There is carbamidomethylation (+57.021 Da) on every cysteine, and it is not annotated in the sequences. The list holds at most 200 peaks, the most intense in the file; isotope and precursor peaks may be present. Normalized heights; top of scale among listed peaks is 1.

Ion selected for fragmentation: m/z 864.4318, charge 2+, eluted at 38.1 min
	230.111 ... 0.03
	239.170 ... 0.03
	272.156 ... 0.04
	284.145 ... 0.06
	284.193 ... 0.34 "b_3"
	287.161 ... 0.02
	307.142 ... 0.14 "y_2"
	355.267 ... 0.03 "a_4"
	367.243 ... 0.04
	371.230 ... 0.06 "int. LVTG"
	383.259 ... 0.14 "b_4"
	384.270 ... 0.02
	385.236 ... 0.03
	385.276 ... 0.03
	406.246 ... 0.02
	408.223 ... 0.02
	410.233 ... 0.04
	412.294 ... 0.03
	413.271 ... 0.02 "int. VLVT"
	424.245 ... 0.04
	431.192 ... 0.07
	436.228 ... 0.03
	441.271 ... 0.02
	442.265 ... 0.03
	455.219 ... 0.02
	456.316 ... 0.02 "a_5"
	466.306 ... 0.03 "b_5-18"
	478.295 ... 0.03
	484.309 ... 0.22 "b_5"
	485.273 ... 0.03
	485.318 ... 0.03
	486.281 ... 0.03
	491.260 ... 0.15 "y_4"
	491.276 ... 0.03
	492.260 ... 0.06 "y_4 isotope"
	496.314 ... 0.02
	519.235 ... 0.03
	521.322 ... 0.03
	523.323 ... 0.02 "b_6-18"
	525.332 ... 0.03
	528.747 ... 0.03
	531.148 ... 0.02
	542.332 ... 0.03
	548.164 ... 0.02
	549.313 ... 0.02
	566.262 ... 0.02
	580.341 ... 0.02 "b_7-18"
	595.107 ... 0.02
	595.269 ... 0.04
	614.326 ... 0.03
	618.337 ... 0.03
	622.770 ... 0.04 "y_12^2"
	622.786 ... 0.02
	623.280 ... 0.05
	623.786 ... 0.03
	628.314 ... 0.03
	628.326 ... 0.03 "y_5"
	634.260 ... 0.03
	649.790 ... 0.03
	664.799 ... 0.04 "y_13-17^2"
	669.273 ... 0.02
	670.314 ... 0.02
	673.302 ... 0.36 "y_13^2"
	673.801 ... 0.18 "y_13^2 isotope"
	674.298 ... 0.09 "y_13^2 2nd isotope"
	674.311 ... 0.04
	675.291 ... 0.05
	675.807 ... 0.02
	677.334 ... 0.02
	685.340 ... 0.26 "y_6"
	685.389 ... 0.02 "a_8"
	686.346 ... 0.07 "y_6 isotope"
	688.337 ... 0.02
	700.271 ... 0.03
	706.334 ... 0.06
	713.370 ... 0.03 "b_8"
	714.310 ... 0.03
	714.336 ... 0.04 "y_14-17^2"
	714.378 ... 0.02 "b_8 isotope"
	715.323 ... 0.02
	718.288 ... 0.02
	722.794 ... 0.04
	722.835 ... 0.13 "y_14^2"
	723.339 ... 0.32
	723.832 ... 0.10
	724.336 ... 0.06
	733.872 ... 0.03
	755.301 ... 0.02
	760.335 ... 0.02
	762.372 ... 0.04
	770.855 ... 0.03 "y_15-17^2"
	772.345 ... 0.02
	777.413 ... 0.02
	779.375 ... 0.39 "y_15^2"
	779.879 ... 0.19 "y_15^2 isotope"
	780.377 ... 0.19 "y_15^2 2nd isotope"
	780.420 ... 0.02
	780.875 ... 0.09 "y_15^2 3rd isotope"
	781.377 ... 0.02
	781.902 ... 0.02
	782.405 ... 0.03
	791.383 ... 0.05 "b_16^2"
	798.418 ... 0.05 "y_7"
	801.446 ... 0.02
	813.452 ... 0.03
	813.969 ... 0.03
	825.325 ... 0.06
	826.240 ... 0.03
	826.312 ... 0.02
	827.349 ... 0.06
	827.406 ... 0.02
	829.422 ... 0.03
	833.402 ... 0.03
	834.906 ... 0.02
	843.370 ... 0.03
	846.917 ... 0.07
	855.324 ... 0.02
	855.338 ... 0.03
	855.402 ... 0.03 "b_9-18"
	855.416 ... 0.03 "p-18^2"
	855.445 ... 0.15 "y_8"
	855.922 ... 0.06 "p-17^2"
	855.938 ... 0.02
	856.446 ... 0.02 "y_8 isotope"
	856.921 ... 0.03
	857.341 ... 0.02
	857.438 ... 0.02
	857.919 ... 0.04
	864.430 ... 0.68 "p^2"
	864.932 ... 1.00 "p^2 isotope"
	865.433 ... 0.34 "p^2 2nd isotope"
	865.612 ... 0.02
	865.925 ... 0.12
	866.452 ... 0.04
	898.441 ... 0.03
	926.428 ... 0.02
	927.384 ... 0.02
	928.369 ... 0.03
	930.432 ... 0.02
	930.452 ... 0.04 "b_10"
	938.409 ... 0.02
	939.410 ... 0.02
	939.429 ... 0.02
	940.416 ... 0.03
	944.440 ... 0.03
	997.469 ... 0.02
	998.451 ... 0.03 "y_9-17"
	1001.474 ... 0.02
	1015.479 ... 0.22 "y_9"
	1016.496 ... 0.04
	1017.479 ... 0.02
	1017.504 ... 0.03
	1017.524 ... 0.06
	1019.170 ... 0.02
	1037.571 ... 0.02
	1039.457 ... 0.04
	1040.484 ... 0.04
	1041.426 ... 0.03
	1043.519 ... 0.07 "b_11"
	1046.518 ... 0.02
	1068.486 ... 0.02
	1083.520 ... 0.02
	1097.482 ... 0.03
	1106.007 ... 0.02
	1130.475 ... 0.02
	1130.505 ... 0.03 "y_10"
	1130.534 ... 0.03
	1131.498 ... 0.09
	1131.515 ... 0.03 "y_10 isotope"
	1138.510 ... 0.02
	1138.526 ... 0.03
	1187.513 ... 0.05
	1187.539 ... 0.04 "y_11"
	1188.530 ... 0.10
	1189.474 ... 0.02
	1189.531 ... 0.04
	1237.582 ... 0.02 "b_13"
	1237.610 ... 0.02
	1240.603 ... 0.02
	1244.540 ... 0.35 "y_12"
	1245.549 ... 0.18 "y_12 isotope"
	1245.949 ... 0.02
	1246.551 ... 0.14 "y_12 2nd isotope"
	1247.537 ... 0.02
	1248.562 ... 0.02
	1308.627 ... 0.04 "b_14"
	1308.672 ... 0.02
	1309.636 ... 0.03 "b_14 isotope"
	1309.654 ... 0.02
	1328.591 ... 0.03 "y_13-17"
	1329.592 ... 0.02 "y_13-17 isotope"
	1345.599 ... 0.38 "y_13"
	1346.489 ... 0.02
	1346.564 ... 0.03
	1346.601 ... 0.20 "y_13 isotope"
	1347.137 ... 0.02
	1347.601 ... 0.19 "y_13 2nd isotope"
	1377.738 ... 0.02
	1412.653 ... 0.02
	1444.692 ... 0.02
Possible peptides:
- AVLVTGGDCGLGHALCK 0.99
PTMs: only the fixed ones; Elemental formula: C72H122N22O23S2; Explained intensity: 63%; Backbone bonds with an ion: 15 of 16; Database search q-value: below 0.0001; Neutral mass: 1726.849 Da; Stretches of unproven order: A1-V2

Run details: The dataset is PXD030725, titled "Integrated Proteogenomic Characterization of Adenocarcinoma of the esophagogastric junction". This one is from Homo sapiens. Experimental condition: material: esophagogastric junction tissue. The protease here was trypsin. Measurements were performed with autoflex as the instrument.